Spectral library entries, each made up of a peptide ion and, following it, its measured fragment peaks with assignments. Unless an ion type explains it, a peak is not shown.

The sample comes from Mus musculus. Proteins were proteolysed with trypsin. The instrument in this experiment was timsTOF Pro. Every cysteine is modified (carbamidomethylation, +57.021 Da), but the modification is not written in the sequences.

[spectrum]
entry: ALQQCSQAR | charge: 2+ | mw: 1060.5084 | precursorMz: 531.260
Ion m/z	Int.	ion
374.212	6.3	y3
430.695	3.9	y7-NH3++
444.222	5.5	y4-NH3
461.247	26.8	y4
495.736	2.4	y8++
621.275	68.1	y5
731.329	2.5	y6-H2O
732.304	8.8	y6-NH3
749.335	100.0	y6
859.374	47.5	y7-H2O
877.392	89.0	y7
973.439	3.3	y8-NH3
1061.512	27.2	prec
Estimated confidence: very strong